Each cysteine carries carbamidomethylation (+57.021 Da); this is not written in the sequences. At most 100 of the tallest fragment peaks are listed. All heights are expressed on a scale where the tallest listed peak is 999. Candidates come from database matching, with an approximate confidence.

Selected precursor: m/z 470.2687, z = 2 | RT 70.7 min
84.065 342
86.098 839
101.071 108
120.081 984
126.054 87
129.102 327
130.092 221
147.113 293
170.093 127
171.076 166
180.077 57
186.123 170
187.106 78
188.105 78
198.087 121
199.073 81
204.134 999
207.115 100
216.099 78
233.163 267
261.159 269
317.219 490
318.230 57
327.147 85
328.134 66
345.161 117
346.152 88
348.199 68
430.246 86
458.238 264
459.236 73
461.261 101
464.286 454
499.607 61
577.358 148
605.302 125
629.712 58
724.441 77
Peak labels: 147.113 (y1), 204.134 (y2), 317.219 (y3), 464.286 (y4), 724.441 (y6), 216.099 (b2), 129.102 (y1-H2O), 186.123 (y2-H2O), 187.106 (y2-NH3), 198.087 (b2-H2O), 199.073 (b2-NH3), 458.238 (b4-H2O), 101.071 (a1), 188.105 (a2), 461.261 (prec-H2O^2+), 233.163 (int FL-CO), 261.159 (int FL), 86.098 (Imm-L/I), 120.081 (Imm-F)
Peptide: QSFLFLGK 99%
Mods: none
Formula: C46H70N10O11
Calculated monoisotopic mass: 938.5226 Da
Precursor error: +0.3 ppm
Backbone bonds with an ion: 5 of 7
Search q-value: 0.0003
Taxon: Streptococcus pneumoniae

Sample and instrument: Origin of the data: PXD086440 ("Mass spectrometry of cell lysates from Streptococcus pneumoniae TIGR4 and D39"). Organisms in this study: Streptococcus pneumoniae TIGR4 and Streptococcus pneumoniae D39. Digest: trypsin. Analysis was carried out on Q Exactive HF.